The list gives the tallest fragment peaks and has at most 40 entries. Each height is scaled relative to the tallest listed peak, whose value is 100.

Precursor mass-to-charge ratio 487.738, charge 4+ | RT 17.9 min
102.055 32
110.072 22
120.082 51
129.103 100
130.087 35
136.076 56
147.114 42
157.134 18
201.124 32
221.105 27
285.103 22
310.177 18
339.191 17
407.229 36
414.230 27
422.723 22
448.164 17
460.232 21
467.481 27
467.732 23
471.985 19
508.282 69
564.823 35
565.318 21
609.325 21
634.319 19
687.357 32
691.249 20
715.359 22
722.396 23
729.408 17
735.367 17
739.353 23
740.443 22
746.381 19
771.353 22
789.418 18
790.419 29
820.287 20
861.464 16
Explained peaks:
147.114: y1
310.177: y2
407.229: y3
722.396: y6
508.282: y8 2+
339.191: y8 3+
564.823: y9 2+
285.103: b2
448.164: b3
691.249: b5
820.287: b6
771.353: b12 2+
129.103: y1-H2O
130.087: y1-NH3
861.464: y7-NH3
221.105: b2-CH4SO
102.055: Imm-E
110.072: Imm-H
120.082: Imm-F
136.076: Imm-Y
Best hit: M(+15.99)HYQDELHRPAFPYK [99%]
Mods: oxidation on M1 | Calculated mass: 1946.9098 Da

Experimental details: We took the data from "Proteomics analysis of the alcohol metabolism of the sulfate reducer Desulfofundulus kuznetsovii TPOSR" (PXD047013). organism=Desulfofundulus sp. TPOSR. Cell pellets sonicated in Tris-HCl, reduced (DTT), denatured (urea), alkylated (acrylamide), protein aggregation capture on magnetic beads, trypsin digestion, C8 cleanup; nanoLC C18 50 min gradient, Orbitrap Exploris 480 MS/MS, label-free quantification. Experimental condition: strain: TPOSR (DSM 110707); genome: GCF_011393055.1; material: cells; treatment: methanol (20 mM) as electron donor; time: mid-exponential phase. The digest was prepared with trypsin. Instrument: Orbitrap Exploris 480; fragmentation: HCD.